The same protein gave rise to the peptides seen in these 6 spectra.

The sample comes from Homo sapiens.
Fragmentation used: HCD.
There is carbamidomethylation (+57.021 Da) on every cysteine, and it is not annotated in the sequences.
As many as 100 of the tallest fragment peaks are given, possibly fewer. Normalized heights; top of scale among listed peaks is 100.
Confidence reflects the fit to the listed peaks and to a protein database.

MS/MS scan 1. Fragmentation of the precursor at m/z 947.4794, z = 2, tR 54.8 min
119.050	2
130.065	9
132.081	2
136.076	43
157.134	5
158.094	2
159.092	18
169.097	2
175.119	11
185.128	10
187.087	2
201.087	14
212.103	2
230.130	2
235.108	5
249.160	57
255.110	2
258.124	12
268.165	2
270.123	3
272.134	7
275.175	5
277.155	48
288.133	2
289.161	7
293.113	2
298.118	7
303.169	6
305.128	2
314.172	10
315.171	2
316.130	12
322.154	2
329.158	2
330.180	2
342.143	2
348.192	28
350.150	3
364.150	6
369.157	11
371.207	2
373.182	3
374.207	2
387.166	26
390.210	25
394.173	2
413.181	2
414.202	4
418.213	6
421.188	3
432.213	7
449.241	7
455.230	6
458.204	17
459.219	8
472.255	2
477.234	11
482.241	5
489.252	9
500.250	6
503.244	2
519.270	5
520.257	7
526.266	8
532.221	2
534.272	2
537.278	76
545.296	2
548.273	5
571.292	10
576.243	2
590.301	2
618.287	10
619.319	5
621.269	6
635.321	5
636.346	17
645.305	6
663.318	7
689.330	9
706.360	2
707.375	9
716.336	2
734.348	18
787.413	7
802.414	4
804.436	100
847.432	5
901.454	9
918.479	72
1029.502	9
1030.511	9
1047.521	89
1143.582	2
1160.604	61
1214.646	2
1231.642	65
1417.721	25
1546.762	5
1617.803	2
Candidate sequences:
  YLAEWAIENPAVFTNR (confidence 0.99)
Assignments:
175.119	y1
289.161	y2
390.210	y3
537.278	y4
636.346	y5
804.436	y7
918.479	y8
1047.521	y9
1160.604	y10
1231.642	y11
1417.721	y12
1546.762	y13
1617.803	y14
277.155	b2
348.192	b3
477.234	b4
663.318	b5
734.348	b6
847.432	b7
158.094	y1-NH3
272.134	y2-NH3
373.182	y3-NH3
519.270	y4-H2O
520.257	y4-NH3
619.319	y5-NH3
787.413	y7-NH3
901.454	y8-NH3
1029.502	y9-H2O
1143.582	y10-NH3
330.180	b3-H2O
459.219	b4-H2O
645.305	b5-H2O
716.336	b6-H2O
249.160	a2
449.241	a4
635.321	a5
706.360	a6
157.134	internal LA-CO
169.097	internal PA
185.128	internal LA
201.087	internal AE
212.103	internal NP
230.130	internal WA-CO
258.124	internal WA
268.165	internal PAV
288.133	internal EW-CO
298.118	internal EW-H2O
314.172	internal LAE
316.130	internal EW
369.157	internal AEW-H2O
371.207	internal WAI
387.166	internal AEW
458.204	internal AEWA
500.250	internal LAEW
136.076	Imm-Y
159.092	Imm-W
1030.511	y9-H2O+i

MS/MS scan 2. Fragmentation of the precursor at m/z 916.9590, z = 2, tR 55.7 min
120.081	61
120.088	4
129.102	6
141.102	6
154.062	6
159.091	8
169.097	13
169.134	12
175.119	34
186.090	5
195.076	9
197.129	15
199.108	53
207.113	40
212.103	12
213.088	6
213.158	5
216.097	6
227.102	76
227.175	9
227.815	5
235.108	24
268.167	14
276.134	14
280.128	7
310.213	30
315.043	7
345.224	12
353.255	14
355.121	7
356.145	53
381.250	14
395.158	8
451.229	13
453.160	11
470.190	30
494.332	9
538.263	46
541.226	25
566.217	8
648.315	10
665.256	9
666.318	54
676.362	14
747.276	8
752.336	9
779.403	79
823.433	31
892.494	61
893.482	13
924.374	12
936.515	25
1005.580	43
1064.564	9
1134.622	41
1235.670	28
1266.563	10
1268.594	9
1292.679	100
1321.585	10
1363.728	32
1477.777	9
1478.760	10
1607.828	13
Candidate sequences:
  PEENAGTELLLQSFER (confidence 0.99)
Assignments:
175.119	y1
451.229	y3
538.263	y4
666.318	y5
779.403	y6
892.494	y7
1005.580	y8
1134.622	y9
1235.670	y10
1292.679	y11
1363.728	y12
1477.777	y13
227.102	b2
356.145	b3
470.190	b4
541.226	b5
648.315	y5-H2O
453.160	b4-NH3
199.108	a2
207.113	internal SF-CO
216.097	internal QS
227.175	internal LL
235.108	internal SF
120.081	Imm-F

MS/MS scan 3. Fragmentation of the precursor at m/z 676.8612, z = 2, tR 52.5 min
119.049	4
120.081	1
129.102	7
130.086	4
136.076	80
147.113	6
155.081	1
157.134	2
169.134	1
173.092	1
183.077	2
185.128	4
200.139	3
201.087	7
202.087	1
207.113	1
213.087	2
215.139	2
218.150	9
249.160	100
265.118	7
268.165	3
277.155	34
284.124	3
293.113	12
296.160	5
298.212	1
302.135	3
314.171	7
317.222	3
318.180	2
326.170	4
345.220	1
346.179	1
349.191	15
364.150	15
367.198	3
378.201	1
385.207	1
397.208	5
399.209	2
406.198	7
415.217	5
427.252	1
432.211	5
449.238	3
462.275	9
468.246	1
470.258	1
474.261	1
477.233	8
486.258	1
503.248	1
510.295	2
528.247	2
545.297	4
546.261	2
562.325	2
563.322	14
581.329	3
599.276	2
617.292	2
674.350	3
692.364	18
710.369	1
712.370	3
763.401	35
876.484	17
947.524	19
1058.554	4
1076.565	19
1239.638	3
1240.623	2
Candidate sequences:
  LYEALAETLMAK (confidence 0.99)
Assignments:
147.113	y1
218.150	y2
349.191	y3
462.275	y4
563.322	y5
692.364	y6
763.401	y7
876.484	y8
947.524	y9
474.261	y9(2+)
1076.565	y10
1239.638	y11
277.155	b2
406.198	b3
477.233	b4
129.102	y1-H2O
130.086	y1-NH3
200.139	y2-H2O
674.350	y6-H2O
1058.554	y10-H2O
249.160	a2
378.201	a3
449.238	a4
157.134	internal AL-CO
173.092	internal EA-CO
183.077	internal EA-H2O
185.128	internal AL
201.087	internal EA
215.139	internal TL
265.118	internal YE-CO
284.124	internal AET-H2O
293.113	internal YE
296.160	internal EAL-H2O
302.135	internal AET
314.171	internal EAL
346.179	internal TLM
364.150	internal YEA
385.207	internal EALA
415.217	internal LAET
136.076	Imm-Y

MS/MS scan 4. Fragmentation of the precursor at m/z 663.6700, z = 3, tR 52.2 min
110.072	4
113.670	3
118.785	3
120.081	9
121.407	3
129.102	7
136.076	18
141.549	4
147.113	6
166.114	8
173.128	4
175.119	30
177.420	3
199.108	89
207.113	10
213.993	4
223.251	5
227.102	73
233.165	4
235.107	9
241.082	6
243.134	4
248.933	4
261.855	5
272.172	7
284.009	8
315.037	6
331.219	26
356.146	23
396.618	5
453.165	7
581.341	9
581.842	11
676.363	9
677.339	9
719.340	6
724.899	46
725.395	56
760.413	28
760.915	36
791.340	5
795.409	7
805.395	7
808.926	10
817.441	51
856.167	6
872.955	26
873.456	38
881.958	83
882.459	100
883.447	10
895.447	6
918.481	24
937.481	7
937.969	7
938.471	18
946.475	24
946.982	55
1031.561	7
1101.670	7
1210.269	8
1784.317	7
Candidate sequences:
  PEENAGTELLLQSFERR (confidence 0.90)
Assignments:
175.119	y1
331.219	y2
166.114	y2(2+)
581.341	y9(2+)
724.899	y12(2+)
760.413	y13(2+)
817.441	y14(2+)
881.958	y15(2+)
946.475	y16(2+)
227.102	b2
356.146	b3
676.363	y5-H2O
677.339	y5-NH3
805.395	y6-NH3
918.481	y7-NH3
1031.561	y8-NH3
808.926	y14-NH3(2+)
872.955	y15-H2O(2+)
873.456	y15-NH3(2+)
937.481	y16-H2O(2+)
937.969	y16-NH3(2+)
453.165	b4-NH3
199.108	a2
207.113	internal SF-CO
235.107	internal SF
243.134	internal EL
120.081	Imm-F
581.842	y9(2+)+i
725.395	y12(2+)+i
760.915	y13(2+)+i
882.459	y15(2+)+i

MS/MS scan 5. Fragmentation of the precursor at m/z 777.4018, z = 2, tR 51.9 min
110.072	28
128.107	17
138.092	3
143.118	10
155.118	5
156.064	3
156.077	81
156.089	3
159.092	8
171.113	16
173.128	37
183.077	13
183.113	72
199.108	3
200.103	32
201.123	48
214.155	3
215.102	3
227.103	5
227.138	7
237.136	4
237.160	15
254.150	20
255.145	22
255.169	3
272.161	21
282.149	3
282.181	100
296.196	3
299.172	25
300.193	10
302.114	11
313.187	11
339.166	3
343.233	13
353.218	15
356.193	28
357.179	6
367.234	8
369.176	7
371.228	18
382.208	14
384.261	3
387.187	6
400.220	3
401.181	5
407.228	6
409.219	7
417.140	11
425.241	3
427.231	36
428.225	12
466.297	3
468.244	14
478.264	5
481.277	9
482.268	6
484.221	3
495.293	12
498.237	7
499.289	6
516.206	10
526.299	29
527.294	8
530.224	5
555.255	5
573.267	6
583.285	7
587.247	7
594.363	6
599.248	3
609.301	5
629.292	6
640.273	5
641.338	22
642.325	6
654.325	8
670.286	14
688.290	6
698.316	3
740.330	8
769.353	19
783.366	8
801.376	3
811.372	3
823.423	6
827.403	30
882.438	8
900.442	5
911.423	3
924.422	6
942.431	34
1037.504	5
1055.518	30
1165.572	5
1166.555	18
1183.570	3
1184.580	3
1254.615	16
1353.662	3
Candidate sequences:
  VTVAQLDWDVATVH (confidence 0.99)
Assignments:
156.077	y1
255.145	y2
356.193	y3
427.231	y4
526.299	y5
827.403	y7
942.431	y8
1055.518	y9
1183.570	y10
1254.615	y11
1353.662	y12
201.123	b2
300.193	b3
371.228	b4
499.289	b5
237.136	y2-H2O
409.219	y4-H2O
924.422	y8-H2O
1037.504	y9-H2O
1165.572	y10-H2O
1166.555	y10-NH3
583.285	y10-H2O(2+)
183.113	b2-H2O
282.181	b3-H2O
353.218	b4-H2O
481.277	b5-H2O
482.268	b5-NH3
594.363	b6-H2O
173.128	a2
343.233	a4
143.118	internal VA-CO
171.113	internal VA
200.103	internal AQ
215.102	internal DV
254.150	internal TVA-H2O
272.161	internal TVA
299.172	internal VAQ
302.114	internal DW
313.187	internal AQL
357.179	internal QLD
387.187	internal DVAT
400.220	internal TVAQ
401.181	internal WDV
417.140	internal DWD
516.206	internal DWDV
530.224	internal LDWD
110.072	Imm-H
159.092	Imm-W
1184.580	y10+i

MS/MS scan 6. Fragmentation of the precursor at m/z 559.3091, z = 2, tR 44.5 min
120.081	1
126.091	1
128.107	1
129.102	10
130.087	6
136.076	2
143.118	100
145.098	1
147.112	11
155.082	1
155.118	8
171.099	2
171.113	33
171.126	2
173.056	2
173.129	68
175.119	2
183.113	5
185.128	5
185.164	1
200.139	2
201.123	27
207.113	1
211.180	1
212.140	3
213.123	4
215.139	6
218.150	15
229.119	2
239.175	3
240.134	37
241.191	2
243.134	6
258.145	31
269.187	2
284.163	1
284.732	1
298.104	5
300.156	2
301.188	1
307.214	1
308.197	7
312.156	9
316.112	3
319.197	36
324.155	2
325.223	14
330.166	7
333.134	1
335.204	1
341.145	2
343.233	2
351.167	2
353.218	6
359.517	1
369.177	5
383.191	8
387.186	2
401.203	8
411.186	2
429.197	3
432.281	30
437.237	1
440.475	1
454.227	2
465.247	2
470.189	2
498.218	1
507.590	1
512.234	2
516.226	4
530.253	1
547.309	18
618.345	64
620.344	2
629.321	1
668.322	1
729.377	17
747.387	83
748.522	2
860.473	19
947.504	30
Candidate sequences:
  GLSLEADITAK (confidence 0.99)
Assignments:
147.112	y1
218.150	y2
319.197	y3
432.281	y4
547.309	y5
618.345	y6
747.387	y7
860.473	y8
947.504	y9
171.113	b2
258.145	b3
129.102	y1-H2O
130.087	y1-NH3
200.139	y2-H2O
201.123	y2-NH3
301.188	y3-H2O
729.377	y7-H2O
465.247	y9-H2O(2+)
240.134	b3-H2O
353.218	b4-H2O
668.322	b7-H2O
143.118	a2
215.139	internal IT
229.119	internal DI
243.134	internal LE
298.104	internal EAD-H2O
300.156	internal ADI
312.156	internal SLE-H2O
316.112	internal EAD
330.166	internal SLE
401.203	internal SLEA
429.197	internal LEAD

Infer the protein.
Protein-lysine N-methyltransferase EEF2KMT (EEF2KMT, Q96G04).

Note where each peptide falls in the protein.
PEENAGTELLLQSFER (3-18), PEENAGTELLLQSFERR (3-19), LYEALAETLMAK (92-103), YLAEWAIENPAVFTNR (144-159), GLSLEADITAK (205-215), VTVAQLDWDVATVH (221-234).

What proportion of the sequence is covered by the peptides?
The protein has 330 residues and they cover 70 of them (21%).